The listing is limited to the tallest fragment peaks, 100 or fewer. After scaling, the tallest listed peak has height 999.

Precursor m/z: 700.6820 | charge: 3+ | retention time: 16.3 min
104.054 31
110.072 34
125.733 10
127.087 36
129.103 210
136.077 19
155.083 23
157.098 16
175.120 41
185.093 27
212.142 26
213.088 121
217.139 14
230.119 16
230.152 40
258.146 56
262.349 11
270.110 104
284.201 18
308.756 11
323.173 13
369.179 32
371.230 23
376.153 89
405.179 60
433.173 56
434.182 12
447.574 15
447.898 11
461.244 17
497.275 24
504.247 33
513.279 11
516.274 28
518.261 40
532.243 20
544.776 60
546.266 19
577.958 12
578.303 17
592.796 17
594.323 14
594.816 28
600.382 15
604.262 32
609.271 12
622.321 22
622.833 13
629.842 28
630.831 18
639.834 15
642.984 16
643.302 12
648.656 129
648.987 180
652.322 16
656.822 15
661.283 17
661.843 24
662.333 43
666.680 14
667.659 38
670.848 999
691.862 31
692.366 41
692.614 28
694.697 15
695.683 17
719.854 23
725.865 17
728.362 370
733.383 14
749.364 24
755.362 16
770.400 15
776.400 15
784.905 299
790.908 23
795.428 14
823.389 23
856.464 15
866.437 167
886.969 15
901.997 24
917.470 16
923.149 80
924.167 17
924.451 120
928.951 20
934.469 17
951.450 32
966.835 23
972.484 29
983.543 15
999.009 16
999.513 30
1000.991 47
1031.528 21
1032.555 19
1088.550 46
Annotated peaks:
670.848,y13 2+
728.362,y14 2+
784.905,y15 2+
129.103,a2
648.987,y18 3+ isotope
866.437,y16 2+
648.656,y18 3+
213.088,int. PD
270.110,int. GPD
376.153,int. PDY
433.173,int. GPDY
1000.991,y19 2+
662.333,y13-NH3 2+
175.120,y1
667.659,y19 3+
127.087,int. GP-CO
110.072,Imm-H
504.247,a5
604.262,int. PDYID
369.179,b4
972.484,y18 2+
185.093,int. PS
661.843,y13-H2O 2+
497.275,y10 2+
155.083,int. GP
719.854,y14-NH3 2+
622.321,y12 2+
532.243,b5
136.077,Imm-Y
157.098,b2
Rank 1: VGPDYIDPSYHAAATGRPGR
Confidence: 99%
Alternatives: none in contention
Modified residues: none
Monoisotopic mass: 2099.0185 Da
Error: +2.7 ppm
Matched intensity: 67%
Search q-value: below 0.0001
Source protein: Cobyrinate a,c-diamide synthase (cbiA, A0A8S0WZD9)
Organism: Acididesulfobacillus acetoxydans
Observed mass: 2099.024 Da
Stretches of unproven order: P3-D4, S9-Y10, H11-G19

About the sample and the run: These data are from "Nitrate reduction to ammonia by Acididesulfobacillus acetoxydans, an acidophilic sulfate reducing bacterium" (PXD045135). Species: Acididesulfobacillus acetoxydans. Experimental condition: strain: DSM 29876; material: cells; medium: anoxic basal medium with glycerol and yeast extract; time: mid-exponential phase; treatment: nitrate as electron acceptor (20 mM nitrate). Enzyme: trypsin. Fragmentation by HCD; spectra measured on Orbitrap Exploris 480.